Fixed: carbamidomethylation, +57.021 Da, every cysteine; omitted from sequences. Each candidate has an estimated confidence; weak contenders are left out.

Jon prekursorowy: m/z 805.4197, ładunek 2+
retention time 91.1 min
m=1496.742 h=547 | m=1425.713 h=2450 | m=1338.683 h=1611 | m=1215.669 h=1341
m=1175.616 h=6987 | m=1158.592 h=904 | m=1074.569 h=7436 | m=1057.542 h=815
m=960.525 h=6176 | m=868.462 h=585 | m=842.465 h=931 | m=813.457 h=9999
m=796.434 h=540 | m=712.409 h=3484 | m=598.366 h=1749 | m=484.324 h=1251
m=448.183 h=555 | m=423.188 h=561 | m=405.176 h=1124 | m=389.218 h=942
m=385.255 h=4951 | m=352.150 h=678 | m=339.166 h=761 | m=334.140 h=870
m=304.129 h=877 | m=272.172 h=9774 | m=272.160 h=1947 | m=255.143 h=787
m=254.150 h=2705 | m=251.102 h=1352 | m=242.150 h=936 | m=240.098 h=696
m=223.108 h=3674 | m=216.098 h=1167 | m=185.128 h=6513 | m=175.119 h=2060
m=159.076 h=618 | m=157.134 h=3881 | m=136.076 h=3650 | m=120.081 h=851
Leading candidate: IASYTNFTNNVLPR
Confidence: 99%
Modifications: none
Molecular formula: C72H112N20O22
Explained intensity: 90%
Backbone bonds with an ion: 13 of 13
Protein: 1,4-alpha-glucan branching enzyme (gbe1b, A0A8C4IFP1)
Position in protein: 199-212
Taxon: Dicentrarchus labrax
Stretches of unproven order: none
Marked peaks: 120.08 F immonium | 136.08 Y immonium | 157.13 a2 | 159.08 internal AS | 175.12 y1 | 185.13 b2 | 216.10 internal TN | 223.11 internal SY-28 | 251.10 internal SY | 254.15 b3-18 | 255.14 y2-17 | 272.16 b3 | 272.17 y2 | 334.14 internal SYT-18 | 352.15 internal SYT | 385.26 y3 | 423.19 internal ASYT | 484.32 y4 | 598.37 y5 | 712.41 y6 | 796.43 y7-17 | 813.46 y7 | 960.53 y8 | 1057.54 y9-17 | 1074.57 y9 | 1158.59 y10-17 | 1175.62 y10 | 1425.71 y12 | 1496.74 y13

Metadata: This sample is of Dicentrarchus labrax origin. Recorded for this sample: material: liver; time: 85 days of feeding. The peptides come from proteins digested with trypsin. Note that the instrument was Q Exactive.